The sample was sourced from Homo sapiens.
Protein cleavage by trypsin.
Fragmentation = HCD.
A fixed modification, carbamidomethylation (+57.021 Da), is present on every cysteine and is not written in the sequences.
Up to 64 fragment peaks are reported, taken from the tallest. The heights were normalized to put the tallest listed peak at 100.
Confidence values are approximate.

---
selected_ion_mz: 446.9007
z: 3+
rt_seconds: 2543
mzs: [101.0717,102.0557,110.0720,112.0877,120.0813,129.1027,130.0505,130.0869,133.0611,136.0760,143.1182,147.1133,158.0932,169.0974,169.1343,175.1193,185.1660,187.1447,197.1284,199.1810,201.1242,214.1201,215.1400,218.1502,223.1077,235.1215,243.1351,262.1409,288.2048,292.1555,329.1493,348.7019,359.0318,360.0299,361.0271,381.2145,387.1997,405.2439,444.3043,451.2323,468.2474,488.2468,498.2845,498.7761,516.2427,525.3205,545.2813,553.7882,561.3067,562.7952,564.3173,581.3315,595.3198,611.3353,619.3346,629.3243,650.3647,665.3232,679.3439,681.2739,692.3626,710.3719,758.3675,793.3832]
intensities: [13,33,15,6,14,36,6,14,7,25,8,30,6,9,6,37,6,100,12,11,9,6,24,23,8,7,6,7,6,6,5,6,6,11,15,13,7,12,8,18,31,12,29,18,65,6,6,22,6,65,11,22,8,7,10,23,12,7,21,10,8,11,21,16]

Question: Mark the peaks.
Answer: 102.0557 [a1]; 112.0877 [imm R-NH3]; 129.1027 [y1-H2O]; 130.0869 [y1-NH3]; 136.0760 [imm Y]; 147.1133 [y1]; 201.1242 [y2-NH3]; 218.1502 [y2]; 381.2145 [y3]; 387.1997 [b3]; 468.2474 [y4]; 488.2468 [a4]; 516.2427 [b4]; 581.3315 [y5]; 629.3243 [b5]; 692.3626 [y6-H2O]; 710.3719 [y6]; 758.3675 [b6]

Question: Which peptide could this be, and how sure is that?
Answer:
  ERTEIELSYAK: almost certain, 99%

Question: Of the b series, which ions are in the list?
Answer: b3, b4, b5 and b6.

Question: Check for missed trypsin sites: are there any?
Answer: The sequence shows 1: after R2.

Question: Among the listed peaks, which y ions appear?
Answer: y1, y2, y3, y4, y5 and y6.

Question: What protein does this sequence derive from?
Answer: Formin-binding protein 1 (FNBP1, Q96RU3), residues 34 to 44.